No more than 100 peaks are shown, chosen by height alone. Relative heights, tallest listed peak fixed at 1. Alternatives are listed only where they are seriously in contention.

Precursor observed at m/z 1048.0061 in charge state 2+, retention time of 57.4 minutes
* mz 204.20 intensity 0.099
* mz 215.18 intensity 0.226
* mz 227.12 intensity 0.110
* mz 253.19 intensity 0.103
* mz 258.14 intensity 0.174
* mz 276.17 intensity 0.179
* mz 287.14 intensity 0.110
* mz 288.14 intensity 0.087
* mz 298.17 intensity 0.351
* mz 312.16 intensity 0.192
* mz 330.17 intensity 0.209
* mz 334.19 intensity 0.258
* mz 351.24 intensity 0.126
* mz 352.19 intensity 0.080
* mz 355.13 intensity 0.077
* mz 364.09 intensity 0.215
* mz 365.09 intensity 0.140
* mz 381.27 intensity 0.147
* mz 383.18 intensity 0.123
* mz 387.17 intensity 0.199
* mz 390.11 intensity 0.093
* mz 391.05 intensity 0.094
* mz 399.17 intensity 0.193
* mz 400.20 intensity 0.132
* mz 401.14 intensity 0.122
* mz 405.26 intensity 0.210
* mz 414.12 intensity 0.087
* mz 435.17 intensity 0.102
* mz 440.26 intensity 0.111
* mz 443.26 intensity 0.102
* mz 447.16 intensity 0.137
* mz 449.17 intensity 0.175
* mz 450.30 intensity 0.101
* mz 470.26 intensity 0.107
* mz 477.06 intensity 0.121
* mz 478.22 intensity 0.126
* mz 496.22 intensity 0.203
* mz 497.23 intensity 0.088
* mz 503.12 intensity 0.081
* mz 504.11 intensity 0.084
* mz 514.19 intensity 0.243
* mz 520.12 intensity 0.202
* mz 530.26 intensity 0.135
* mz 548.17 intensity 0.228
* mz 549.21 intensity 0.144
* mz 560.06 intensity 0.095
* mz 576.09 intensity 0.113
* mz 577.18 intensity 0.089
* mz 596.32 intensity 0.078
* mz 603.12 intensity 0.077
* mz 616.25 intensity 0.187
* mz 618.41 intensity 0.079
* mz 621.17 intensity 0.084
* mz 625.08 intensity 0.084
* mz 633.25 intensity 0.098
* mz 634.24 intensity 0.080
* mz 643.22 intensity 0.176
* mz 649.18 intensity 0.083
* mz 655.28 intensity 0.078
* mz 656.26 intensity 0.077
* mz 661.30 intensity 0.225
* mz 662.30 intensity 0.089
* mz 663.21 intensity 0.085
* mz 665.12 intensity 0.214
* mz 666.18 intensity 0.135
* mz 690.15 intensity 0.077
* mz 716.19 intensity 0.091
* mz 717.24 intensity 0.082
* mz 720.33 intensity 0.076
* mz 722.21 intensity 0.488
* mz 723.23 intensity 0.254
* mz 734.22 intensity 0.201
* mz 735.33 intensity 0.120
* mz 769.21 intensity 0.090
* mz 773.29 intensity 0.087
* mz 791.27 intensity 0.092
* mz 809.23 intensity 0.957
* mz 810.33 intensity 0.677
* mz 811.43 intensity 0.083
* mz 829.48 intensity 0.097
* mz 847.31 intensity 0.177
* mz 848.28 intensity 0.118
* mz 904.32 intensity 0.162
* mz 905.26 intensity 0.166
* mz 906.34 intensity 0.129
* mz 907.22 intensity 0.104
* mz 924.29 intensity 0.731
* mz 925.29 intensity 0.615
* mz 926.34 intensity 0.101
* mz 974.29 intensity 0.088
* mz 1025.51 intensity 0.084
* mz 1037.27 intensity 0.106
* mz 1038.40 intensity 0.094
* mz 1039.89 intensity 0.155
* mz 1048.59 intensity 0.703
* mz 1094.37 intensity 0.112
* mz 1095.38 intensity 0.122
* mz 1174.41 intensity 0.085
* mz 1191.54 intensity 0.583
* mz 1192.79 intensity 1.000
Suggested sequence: ALLTDFWGPGLN(deam)SGPYEEK
Reliability: fairly confident
Could also be: nothing close
Calculated monoisotopic mass: 2093.9946 Da
Mass error: +1.5 ppm
Explained intensity: 34%
Bonds covered: 13 of 18
Source protein: Isochorismatase (dhbB, P45743)
Position in protein: 89-107
Organism: Bacillus subtilis
Stretches of unproven order: A1-L3, G10-L11, P15-Y16, E18-K19
Marked peaks: 276.17 y2; 298.17 b3; 399.17 b4; 405.26 y3; 496.22 b5-18; 497.23 b5-18 M+1; 514.19 b5; 596.32 y11^2; 633.25 a6; 643.22 b6-18; 661.30 b6; 662.30 b6 M+1; 665.12 y5; 722.21 y6; 723.23 y6 M+1; 791.27 y7-18 or y14^2; 809.23 y7; 847.31 b7; 848.28 b7 M+1; 904.32 b8; 924.29 y8; 1094.37 y10; 1174.41 y11-17; 1191.54 y11

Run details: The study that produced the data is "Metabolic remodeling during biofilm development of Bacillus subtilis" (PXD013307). The sample comes from Bacillus subtilis subsp. subtilis NCIB 3610 = ATCC 6051 = DSM 10. Experimental condition: strain: NCIB 3610; material: pellicle biofilm cells; time: 32 h. Protease: trypsin. The peptide ions were fragmented by HCD. Low-resolution MS/MS; allow 0.5 m/z on fragment masses.